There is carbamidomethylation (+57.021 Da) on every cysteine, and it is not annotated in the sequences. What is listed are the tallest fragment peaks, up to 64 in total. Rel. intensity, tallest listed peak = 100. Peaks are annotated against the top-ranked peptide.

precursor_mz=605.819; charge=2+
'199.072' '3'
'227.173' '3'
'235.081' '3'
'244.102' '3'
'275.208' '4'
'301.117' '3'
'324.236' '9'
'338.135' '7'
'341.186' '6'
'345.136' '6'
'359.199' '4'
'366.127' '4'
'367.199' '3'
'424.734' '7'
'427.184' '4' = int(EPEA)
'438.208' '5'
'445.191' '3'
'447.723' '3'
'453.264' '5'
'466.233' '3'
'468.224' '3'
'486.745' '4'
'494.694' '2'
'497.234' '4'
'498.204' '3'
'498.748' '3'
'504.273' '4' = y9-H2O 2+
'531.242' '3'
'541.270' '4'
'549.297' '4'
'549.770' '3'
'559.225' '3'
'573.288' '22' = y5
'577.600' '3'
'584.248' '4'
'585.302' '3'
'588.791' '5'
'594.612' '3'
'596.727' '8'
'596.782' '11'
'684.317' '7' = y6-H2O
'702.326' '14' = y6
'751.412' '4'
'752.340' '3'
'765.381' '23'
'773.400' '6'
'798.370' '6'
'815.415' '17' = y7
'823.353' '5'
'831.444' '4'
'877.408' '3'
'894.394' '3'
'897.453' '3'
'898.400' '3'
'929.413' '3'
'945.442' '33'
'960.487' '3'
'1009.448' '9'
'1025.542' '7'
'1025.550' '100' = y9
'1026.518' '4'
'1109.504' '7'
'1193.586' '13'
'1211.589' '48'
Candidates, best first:
- NAPLIEPEAEK 0.90
PTMs: none; Explained intensity: 33%; Cleavages seen: 4 of 10; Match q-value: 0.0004; Source protein: Signal transduction protein MDG1 (MDG1, P53885); Location: 114-124; Observed mass: 1209.623 Da; Residues the ladder does not order: N1-A2, P3-L4, P7-K11

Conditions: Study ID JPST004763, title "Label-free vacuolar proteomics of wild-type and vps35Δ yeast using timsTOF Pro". The origin of the sample is Saccharomyces cerevisiae. Sample details: strain: BY4741; material: isolated vacuoles; genotype: vps35 deletion; time: stationary phase. Peptides were produced with trypsin as the protease. MS/MS acquired on timsTOF Pro.